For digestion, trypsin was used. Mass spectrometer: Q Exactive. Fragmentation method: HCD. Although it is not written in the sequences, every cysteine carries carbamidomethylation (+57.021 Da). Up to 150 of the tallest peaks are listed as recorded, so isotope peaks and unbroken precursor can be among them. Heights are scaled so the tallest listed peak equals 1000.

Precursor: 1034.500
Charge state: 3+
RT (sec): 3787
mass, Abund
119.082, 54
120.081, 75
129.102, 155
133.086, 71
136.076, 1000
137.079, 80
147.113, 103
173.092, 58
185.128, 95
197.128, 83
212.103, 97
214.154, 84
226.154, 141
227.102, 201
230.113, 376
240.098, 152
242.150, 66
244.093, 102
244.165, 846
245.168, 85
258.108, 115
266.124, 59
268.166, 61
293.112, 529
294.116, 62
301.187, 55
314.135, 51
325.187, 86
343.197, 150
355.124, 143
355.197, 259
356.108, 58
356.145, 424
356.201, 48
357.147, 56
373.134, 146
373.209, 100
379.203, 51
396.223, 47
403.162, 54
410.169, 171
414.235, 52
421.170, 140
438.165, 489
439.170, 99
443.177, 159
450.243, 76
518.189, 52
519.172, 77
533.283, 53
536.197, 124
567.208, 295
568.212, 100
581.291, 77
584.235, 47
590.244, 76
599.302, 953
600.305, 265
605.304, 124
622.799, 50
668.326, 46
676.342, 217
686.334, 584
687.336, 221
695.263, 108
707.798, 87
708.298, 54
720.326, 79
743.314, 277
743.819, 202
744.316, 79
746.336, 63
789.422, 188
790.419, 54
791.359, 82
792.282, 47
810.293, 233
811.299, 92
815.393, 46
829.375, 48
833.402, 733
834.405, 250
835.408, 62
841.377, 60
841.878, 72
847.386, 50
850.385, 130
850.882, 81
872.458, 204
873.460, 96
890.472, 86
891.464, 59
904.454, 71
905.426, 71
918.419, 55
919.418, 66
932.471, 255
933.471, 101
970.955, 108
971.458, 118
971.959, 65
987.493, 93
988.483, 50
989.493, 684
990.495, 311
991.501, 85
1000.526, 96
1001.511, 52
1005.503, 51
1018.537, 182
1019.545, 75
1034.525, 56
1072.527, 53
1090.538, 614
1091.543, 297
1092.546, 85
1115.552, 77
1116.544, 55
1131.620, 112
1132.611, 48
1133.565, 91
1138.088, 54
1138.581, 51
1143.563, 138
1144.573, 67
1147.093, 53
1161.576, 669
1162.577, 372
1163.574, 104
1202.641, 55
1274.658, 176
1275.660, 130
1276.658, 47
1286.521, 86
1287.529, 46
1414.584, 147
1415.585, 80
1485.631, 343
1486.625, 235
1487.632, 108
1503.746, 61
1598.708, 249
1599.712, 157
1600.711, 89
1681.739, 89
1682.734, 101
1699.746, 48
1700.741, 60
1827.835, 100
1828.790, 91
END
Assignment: [-17.0265]-QYYEQDPELHQALTQIATGVFSPEEPK - 99%
PTMs: cyclisation to pyroglutamate on the N-terminus
Molecular formula: C140H205N33O47
Theoretical neutral mass: 3100.4666 Da
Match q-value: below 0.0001
Neutral mass: 3100.478 Da
Order taken from the database: Q1-Y3, P7-H10, P23-E24
Peaks accounted for:
ion	m/z
y1+	147.11
y2+	244.17
y3+	373.21
y5+	599.30
y6+	686.33
y7+	833.40
y8+	932.47
y9+	989.49
y10+	1090.54
y11+	1161.58
y11++	581.29
y12+	1274.66
b3+	438.17
b4+	567.21
b5+	695.26
b6+	810.29
b10+	1286.52
b11+	1414.58
b11++	707.80
b12+	1485.63
b12++	743.31
b13+	1598.71
b14+	1699.75
b14++	850.39
b16++	970.96
y1-H2O+	129.10
y2-H2O+	226.15
y3-H2O+	355.20
y6-H2O+	668.33
y7-H2O+	815.39
y10-H2O+	1072.53
y11-H2O+	1143.56
y21-NH3++	1138.09
b6-H2O+	792.28
b14-H2O+	1681.74
b14-NH3+	1682.73
b14-H2O++	841.38
a3+	410.17
internal AT	173.09
internal AL	185.13
internal TQ-H2O	212.10
internal QI-CO	214.15
internal PE	227.10
internal TQ	230.11
internal EQ-H2O	240.10
internal QI	242.15
internal QD	244.09
internal EQ	258.11
internal HQ	266.12
internal YE	293.11
internal SPE	314.14
internal LTQ-H2O	325.19
internal LTQ	343.20
internal EQD-H2O	355.12
internal PEE	356.15
internal EQD	373.13
internal YEQ-H2O	403.16
internal QALT	414.24
internal YEQ	421.17
internal SPEE	443.18
internal LHQA	450.24
internal YEQD	536.20
internal YYEQ	584.24
internal PELHQ	605.30
internal PELHQA	676.34
Imm-F	120.08
Imm-Y	136.08
Imm-Y isotope	137.08
y2+ isotope	245.17
internal YE isotope	294.12
y3-H2O+ isotope	356.20
internal PEE isotope	357.15
b3+ isotope	439.17
b4+ isotope	568.21
y5+ isotope	600.31
y6+ isotope	687.34
b11++ isotope	708.30
b12++ isotope	743.82
b12++ 2nd isotope	744.32
b6+ isotope	811.30
y7+ isotope	834.41
y7+ 2nd isotope	835.41
b14-H2O++ isotope	841.88
b14++ isotope	850.88
y8+ isotope	933.47
b16++ isotope	971.46
b16++ 2nd isotope	971.96
y9+ isotope	990.50
y9+ 2nd isotope	991.50
y10+ isotope	1091.54
y10+ 2nd isotope	1092.55
y21-NH3++ isotope	1138.58
y11-H2O+ isotope	1144.57
y11+ isotope	1162.58
y11+ 2nd isotope	1163.57
y12+ isotope	1275.66
y12+ 2nd isotope	1276.66
b10+ isotope	1287.53
b11+ isotope	1415.59
b12+ isotope	1486.63
b12+ 2nd isotope	1487.63
b13+ isotope	1599.71
b13+ 2nd isotope	1600.71
b14+ isotope	1700.74